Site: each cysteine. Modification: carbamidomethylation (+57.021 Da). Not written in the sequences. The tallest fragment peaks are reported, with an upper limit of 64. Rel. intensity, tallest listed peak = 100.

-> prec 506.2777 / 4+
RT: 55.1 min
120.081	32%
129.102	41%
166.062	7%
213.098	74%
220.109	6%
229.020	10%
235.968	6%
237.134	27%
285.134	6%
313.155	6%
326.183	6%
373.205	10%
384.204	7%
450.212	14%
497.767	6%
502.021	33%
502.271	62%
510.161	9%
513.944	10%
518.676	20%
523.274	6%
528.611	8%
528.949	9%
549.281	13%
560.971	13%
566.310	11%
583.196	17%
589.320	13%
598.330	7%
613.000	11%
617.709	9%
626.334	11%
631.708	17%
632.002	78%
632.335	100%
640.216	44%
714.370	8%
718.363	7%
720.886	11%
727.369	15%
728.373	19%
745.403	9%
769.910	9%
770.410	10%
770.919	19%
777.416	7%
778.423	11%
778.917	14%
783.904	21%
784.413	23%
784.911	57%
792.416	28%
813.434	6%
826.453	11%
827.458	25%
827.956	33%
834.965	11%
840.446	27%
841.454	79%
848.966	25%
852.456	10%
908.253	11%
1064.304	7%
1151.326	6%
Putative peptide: KGAPERILDRCSSILLHG (confidence 90%)
Source protein: Sodium/potassium-transporting ATPase subunit alpha-1 (ATP1A1, P05023)
Taxon: Homo sapiens
Assigned peaks: y17(3+) isotope at 632.335 | y17(3+) at 632.002 | y2 at 213.098 | precursor-NH3(4+) isotope at 502.271 | precursor-NH3(4+) at 502.021 | b3-H2O(2+) at 120.081 | b14(2+) at 792.416 | b15-NH3(2+) at 840.446 | b15(2+) at 848.966 | b14-NH3(2+) at 783.904 | y13(2+) isotope at 770.919 | b13-NH3(2+) at 727.369 | y15(3+) at 589.320 | y16(3+) at 613.000 | b15(3+) at 566.310 | y13(2+) at 770.410 | y13(3+) at 513.944 | b14(3+) isotope at 528.949 | b14(3+) at 528.611 | y3 at 326.183

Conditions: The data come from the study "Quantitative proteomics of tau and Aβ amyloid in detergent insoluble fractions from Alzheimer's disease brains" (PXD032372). Species: Homo sapiens. The sample: material: frontal cortex; clinical group: Alzheimer's disease. Digested with Lys-N. The measurements used Orbitrap Eclipse as the mass spectrometer and HCD for fragmentation.